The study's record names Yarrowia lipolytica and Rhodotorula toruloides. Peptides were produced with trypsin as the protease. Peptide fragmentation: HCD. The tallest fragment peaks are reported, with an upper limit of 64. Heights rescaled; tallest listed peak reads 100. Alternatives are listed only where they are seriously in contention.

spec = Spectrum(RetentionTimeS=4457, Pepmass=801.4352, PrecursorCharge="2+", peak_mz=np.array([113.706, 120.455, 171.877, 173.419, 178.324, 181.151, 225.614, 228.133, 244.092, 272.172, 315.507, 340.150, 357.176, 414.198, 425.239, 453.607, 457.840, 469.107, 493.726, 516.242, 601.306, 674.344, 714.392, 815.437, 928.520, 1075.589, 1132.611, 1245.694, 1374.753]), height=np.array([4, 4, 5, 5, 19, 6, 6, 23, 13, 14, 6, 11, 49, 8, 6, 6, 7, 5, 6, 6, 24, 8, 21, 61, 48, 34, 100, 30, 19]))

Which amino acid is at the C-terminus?
R = arginine.

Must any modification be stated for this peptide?
None to report.

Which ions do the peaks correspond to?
[(272.17, "y2"), (601.31, "y5"), (714.39, "y6"), (815.44, "y7"), (928.52, "y8"), (1075.59, "y9"), (1132.61, "y10"), (1245.69, "y11"), (1374.75, "y12"), (228.13, "b2"), (357.18, "b3"), (674.34, "b6"), (340.15, "b3-NH3"), (244.09, "internal NE"), (414.20, "internal NELG")]

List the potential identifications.
INELGFLTINSQPR [firm, 99%]

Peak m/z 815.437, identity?
The peak at m/z 815.437 belongs to y7, i.e. the last 7 residues (TINSQPR), charge 1+.

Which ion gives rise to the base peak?
Identity of m/z 1132.611: y10 - the last 10 residues (GFLTINSQPR), charge 1+.